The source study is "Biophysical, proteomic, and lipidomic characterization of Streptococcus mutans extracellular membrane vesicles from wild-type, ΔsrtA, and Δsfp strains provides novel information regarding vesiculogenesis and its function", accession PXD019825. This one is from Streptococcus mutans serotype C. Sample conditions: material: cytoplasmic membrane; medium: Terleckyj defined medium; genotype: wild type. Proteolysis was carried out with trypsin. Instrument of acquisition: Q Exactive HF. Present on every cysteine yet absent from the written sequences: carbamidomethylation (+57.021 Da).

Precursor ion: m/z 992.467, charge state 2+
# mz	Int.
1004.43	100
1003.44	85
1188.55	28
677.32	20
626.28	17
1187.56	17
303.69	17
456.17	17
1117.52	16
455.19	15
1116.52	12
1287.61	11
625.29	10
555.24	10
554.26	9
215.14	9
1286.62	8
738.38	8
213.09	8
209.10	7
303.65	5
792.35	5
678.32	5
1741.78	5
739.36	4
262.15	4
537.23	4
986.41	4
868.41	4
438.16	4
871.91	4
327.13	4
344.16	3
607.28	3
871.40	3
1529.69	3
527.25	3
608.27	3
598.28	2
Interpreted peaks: [(262.15, "y2+ +SR"), (677.32, "y6+"), (792.35, "y7+ +D"), (1003.44, "y9+ +PN"), (1116.52, "y10+ +I"), (1187.56, "y11+ +A"), (1286.62, "y12+ +V"), (1741.78, "y17+"), (871.40, "y17++"), (868.41, "b9+"), (986.41, "y9-NH3+"), (215.14, "a2+"), (327.13, "internal PND"), (456.17, "internal PDGGQ[+0.9840]"), (555.24, "internal PDGGQ[+0.9840]V"), (871.91, "y17++ M+1"), (1117.52, "y10+ M+1"), (1287.61, "y12+ M+1")]
Leading candidate: EIPDGGQ[+0.9840]VAIPNDATNESR - 75%; EIPDGGQVAIPN[+0.9840]DATNESR - 10%
Positional isomers that this scan does not fully resolve.
Protein match: Lipoprotein (IGS65_008920, A0AAX1K2N1); Residues: 132-150; Neutral mass: 1982.919 Da